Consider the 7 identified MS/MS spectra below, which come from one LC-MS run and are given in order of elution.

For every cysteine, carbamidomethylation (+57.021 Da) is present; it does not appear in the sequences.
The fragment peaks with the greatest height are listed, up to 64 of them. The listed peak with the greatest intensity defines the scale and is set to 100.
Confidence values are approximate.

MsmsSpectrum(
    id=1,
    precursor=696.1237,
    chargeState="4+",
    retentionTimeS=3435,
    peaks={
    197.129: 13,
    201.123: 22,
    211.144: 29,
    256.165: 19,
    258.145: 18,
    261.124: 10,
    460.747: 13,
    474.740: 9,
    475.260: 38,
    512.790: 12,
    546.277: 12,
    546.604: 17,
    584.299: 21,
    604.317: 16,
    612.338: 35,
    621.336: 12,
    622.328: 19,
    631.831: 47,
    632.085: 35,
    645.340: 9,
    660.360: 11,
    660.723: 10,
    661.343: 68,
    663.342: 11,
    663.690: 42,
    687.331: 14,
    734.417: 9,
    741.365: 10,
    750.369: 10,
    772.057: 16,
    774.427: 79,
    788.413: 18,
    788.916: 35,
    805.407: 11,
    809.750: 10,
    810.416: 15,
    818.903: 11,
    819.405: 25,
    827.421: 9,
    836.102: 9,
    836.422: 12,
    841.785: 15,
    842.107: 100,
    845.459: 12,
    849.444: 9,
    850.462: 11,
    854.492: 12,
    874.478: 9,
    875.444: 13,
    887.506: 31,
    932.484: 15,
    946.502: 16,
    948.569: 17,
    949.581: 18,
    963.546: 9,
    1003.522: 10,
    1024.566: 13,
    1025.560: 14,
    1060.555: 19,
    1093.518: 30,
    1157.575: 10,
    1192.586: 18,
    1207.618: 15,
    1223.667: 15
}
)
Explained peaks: 475.26 y_5, 661.34 y_6, 774.43 y_7, 887.51 y_8, 1024.57 y_9, 512.79 y_9^2+, 788.41 y_14^2+, 841.79 y_22^3+, 256.17 b_3, 827.42 b_15^2+, 818.90 b_15-NH3^2+, 788.92 y_14^2+ 13C, 819.41 b_15-NH3^2+ 13C
Suggested sequence: AALPIEKDDHISSIYTHILWGTAAR with an M+3 precursor
Certainty: probable
Next best: none found

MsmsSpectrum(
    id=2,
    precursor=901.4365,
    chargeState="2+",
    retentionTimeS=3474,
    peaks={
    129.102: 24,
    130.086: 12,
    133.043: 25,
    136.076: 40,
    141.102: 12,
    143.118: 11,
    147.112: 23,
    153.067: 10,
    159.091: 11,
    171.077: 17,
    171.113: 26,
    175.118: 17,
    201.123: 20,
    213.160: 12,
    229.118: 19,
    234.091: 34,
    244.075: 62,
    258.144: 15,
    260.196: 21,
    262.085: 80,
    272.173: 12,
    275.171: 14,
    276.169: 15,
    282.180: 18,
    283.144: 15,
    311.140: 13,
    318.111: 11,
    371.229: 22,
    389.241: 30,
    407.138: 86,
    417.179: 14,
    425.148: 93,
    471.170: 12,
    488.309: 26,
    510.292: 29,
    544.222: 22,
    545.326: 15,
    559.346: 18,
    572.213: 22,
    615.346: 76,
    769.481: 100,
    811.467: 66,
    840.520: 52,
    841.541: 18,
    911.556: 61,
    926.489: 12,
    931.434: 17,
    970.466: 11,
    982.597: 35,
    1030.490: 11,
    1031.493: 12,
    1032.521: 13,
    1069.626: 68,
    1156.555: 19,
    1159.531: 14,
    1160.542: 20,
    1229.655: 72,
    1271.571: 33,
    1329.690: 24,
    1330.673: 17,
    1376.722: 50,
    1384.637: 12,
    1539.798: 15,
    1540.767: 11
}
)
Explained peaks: 147.11 y_1, 260.20 y_2, 389.24 y_3, 488.31 y_4, 559.35 y_5, 769.48 y_7, 840.52 y_8, 911.56 y_9, 982.60 y_10, 1069.63 y_11, 1229.66 y_12, 1376.72 y_13, 1539.80 y_14, 262.09 b_2, 425.15 b_3, 572.21 b_4, 129.10 y_1-H2O, 130.09 y_1-NH3, 371.23 y_3-H2O, 244.08 b_2-H2O, 407.14 b_3-H2O, 133.04 a_1, 234.09 a_2, 544.22 a_4, 143.12 int AV-CO, 171.11 int AV, 201.12 int VE-CO, 229.12 int VE, 282.18 int APL, 283.14 int YF-CO, 311.14 int YF, 471.17 int YFC, 510.29 int PLAVE, 136.08 imm Y
Suggested sequence: CTYFCSAAAPLAVEIK with an M+1 precursor
Certainty: secure
Next best: none found

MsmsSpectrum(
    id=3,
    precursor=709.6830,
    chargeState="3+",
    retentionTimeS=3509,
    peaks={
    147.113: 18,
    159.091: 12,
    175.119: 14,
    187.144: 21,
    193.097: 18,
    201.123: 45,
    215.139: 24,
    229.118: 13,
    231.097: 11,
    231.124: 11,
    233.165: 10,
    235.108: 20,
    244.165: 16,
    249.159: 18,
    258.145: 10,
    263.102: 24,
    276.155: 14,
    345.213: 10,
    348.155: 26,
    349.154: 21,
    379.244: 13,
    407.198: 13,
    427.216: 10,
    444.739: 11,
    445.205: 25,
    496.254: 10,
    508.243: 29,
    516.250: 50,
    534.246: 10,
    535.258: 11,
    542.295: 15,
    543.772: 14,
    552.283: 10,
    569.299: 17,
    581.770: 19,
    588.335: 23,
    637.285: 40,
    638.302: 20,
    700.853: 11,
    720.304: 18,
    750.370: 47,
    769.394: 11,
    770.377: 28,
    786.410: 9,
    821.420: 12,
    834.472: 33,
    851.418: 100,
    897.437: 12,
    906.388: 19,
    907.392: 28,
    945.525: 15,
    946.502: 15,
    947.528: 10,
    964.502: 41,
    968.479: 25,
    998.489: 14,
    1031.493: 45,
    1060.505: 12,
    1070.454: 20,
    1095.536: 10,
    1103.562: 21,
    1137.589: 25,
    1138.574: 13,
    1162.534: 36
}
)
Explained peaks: 147.11 y_1, 276.16 y_2, 407.20 y_3, 508.24 y_4, 637.29 y_5, 750.37 y_6, 851.42 y_7, 964.50 y_8, 1095.54 y_9, 379.24 b_3, 769.39 b_7, 1031.49 b_9, 516.25 b_9^2+, 1162.53 b_10, 581.77 b_10^2+, 258.15 y_2-H2O, 187.14 int LT-CO, 215.14 int LT, 231.10 int ET, 235.11 int FD-CO, 263.10 int FD
Suggested sequence: KHLFEGGFDMLTLETMEK with an M+1 precursor
Certainty: secure
Next best: none found

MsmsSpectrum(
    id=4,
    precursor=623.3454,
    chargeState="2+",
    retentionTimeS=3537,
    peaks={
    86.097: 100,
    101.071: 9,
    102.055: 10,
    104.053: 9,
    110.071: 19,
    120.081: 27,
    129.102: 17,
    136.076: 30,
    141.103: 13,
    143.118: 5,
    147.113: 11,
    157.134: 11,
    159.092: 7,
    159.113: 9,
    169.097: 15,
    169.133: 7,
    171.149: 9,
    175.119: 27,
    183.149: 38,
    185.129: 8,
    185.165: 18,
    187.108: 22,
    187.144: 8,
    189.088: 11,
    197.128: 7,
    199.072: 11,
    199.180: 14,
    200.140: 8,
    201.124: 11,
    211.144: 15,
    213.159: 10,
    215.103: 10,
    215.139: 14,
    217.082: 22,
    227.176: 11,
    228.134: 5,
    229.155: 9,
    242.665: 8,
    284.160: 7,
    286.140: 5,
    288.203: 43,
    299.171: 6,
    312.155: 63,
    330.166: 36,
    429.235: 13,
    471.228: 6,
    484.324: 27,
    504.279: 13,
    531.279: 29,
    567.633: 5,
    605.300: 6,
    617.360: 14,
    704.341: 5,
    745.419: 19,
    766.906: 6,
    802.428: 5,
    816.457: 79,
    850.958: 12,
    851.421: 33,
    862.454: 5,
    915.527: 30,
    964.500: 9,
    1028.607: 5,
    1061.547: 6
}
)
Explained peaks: 175.12 y_1, 288.20 y_2, 504.28 y_4, 617.36 y_5, 745.42 y_6, 816.46 y_7, 915.53 y_8, 1028.61 y_9, 217.08 b_2, 330.17 b_3, 429.24 b_4, 199.07 b_2-H2O, 312.16 b_3-H2O, 189.09 a_2, 185.17 int LV-CO, 187.14 int TL-CO, 197.13 int TL-H2O, 213.16 int LV, 215.14 int TL, 299.17 int VAQ, 86.10 imm L/I, 101.07 imm Q
Suggested sequence: DTLVAQITDLR with an M+1 precursor
Certainty: secure
Next best: none found

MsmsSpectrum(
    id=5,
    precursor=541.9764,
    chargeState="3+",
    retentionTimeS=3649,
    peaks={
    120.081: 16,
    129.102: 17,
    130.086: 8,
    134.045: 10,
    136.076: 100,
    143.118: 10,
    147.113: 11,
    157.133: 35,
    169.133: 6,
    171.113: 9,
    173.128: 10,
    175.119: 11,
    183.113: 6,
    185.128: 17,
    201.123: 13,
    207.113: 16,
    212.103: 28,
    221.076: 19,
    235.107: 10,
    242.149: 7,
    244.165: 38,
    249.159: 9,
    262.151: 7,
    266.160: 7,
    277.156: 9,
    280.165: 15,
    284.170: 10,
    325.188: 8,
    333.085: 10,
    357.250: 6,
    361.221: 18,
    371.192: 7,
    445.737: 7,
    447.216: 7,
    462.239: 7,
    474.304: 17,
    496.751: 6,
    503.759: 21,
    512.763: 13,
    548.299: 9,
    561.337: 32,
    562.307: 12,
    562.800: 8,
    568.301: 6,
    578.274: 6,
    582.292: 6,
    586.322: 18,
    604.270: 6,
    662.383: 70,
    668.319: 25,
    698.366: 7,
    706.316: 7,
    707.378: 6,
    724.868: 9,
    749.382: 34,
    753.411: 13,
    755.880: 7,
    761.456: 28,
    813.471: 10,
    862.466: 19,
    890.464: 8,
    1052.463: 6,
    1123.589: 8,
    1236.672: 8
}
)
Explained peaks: 175.12 y_1, 262.15 y_2, 361.22 y_3, 474.30 y_4, 561.34 y_5, 662.38 y_6, 761.46 y_7, 586.32 b_6, 749.38 b_7, 862.47 b_8, 371.19 int DAAL, 136.08 imm Y
Suggested sequence: SKDAALYLVTSLVSR with an M+1 precursor
Certainty: secure
Next best: none found

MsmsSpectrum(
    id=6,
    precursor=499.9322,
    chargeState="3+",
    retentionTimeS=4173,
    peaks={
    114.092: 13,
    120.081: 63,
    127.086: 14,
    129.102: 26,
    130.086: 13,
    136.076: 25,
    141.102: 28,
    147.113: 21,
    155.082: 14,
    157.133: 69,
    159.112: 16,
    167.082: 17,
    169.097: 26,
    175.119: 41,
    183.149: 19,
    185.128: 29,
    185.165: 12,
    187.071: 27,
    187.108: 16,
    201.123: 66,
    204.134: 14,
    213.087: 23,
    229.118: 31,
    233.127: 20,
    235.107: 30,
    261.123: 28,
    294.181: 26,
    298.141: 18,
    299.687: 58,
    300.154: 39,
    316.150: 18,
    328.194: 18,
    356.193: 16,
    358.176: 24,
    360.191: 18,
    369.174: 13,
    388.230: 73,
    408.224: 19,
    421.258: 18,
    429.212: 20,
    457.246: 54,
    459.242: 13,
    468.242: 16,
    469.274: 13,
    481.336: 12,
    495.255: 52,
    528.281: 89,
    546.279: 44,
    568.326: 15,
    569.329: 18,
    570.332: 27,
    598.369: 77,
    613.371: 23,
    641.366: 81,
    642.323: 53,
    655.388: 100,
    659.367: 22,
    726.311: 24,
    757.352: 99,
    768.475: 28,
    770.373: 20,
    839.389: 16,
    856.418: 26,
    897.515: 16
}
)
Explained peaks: 147.11 y_1, 294.18 y_2, 408.22 y_3, 495.26 y_4, 642.32 y_5, 757.35 y_6, 856.42 y_7, 169.10 b_2, 429.21 b_4, 528.28 b_5, 641.37 b_6, 129.10 y_1-H2O, 130.09 y_1-NH3, 839.39 y_7-NH3, 141.10 a_2, 613.37 a_6, 358.18 int PPY, 360.19 int PYV, 457.25 int PPYV, 570.33 int PPYVL, 120.08 imm F, 136.08 imm Y
Suggested sequence: APPYVLVDFSNFK with an M+1 precursor
Certainty: secure
Next best: none found

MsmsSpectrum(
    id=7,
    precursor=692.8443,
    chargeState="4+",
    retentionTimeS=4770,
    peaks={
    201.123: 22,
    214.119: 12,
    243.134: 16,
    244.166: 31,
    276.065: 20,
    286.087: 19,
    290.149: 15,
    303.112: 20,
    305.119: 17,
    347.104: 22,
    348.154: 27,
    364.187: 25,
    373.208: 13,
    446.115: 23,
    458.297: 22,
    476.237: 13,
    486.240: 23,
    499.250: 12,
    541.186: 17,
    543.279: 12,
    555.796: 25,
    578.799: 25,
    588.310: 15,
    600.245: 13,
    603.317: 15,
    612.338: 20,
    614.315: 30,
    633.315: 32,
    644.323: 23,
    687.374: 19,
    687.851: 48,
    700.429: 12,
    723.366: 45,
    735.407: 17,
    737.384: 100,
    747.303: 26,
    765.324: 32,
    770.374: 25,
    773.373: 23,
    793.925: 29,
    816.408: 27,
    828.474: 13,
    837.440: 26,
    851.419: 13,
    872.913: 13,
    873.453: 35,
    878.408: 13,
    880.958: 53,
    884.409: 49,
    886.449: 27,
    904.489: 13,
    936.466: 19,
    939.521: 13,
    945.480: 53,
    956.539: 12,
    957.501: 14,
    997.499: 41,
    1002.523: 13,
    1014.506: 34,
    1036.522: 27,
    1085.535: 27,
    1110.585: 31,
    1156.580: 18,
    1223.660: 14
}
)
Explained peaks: 486.24 y_4, 633.32 y_5, 770.37 y_6, 884.41 y_7, 997.50 y_8, 499.25 y_8^2+, 1110.59 y_9, 555.80 y_9^2+, 1223.66 y_10, 612.34 y_10^2+, 737.38 y_12^2+, 793.93 y_13^2+, 837.44 y_14^2+, 880.96 y_15^2+, 945.48 y_16^2+, 765.32 b_7, 878.41 b_8, 936.47 y_16-H2O^2+, 600.25 b_6-H2O, 747.30 b_7-H2O, 201.12 int SI, 243.13 int IE, 276.07 int CD, 347.10 int CDA, 364.19 int ISY
Suggested sequence: AICDASFIESSISYLLLNHFSSHR with an M+1 precursor
Certainty: secure
Next best: none found

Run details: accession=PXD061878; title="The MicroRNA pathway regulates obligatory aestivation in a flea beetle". The sample was taken from Psylliodes chrysocephalus. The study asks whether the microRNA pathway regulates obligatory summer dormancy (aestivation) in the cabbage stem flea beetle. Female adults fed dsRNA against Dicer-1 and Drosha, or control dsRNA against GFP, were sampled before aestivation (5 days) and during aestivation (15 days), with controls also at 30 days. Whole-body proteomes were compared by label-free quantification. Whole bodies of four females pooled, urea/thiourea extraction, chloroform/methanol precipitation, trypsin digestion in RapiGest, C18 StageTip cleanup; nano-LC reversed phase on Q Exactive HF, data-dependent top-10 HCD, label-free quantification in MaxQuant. Proteins were cut into peptides with trypsin. The method of fragmentation was HCD.